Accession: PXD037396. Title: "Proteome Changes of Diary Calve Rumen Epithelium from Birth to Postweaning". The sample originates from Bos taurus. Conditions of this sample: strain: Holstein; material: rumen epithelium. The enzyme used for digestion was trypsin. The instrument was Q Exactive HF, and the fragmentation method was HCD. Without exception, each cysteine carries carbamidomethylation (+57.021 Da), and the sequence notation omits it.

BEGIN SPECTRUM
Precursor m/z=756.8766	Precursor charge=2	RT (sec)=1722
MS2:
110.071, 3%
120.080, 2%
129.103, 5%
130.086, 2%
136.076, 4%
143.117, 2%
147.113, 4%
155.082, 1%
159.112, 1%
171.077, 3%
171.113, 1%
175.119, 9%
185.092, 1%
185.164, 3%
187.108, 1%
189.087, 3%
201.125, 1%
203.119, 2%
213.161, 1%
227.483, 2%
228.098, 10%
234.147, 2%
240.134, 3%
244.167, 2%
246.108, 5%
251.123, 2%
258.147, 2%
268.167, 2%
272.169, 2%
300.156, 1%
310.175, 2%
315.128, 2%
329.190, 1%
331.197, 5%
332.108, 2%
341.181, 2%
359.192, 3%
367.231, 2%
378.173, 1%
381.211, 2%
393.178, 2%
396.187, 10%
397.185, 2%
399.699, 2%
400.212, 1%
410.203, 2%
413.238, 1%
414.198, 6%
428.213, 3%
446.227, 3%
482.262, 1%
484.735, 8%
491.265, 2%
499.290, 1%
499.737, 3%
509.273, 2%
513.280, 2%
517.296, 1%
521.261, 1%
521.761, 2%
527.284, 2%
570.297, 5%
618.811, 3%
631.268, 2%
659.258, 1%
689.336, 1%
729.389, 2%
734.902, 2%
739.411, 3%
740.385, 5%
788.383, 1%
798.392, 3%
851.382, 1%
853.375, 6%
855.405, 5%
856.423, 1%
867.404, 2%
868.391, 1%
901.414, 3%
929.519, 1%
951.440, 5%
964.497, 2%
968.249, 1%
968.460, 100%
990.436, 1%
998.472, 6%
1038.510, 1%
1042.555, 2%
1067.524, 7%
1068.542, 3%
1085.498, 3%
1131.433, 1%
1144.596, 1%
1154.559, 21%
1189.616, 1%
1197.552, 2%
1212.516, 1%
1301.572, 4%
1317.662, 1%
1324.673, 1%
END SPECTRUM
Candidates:
1) STGISVPGPM(ox)GPSGPR [0.55]
2) STGISVP(ox)GPMGPSGPR [0.45]
Too few site-determining ions to place the modification firmly.
Source protein: Collagen alpha-1(I) chain (COL1A1, P02453); Protein positions: 171-186; Protein's organism: Bos taurus
Fragment ions (first sequence): y1 at 175.119 | y2 at 272.169 | y3 at 329.190 | y5 at 513.280 | y6 at 570.297 | y10 at 968.460 | y10 2+ at 484.735 | y11 at 1067.524 | y12 at 1154.559 | y14 at 1324.673 | b2 at 189.087 | b3 at 246.108 | b4 at 359.192 | b5 at 446.227 | y10-NH3 at 951.440 | b2-H2O at 171.077 | b3-H2O at 228.098 | b4-H2O at 341.181 | b5-H2O at 428.213 | b6-H2O at 527.284 | a4 at 331.197 | internal GI-CO at 143.117 | internal PG at 155.082 | internal SV-CO at 159.112 | internal GI at 171.113 | internal PS at 185.092 | internal SV at 187.108 | internal IS at 201.125 | internal GIS-H2O at 240.134 | internal GIS at 258.147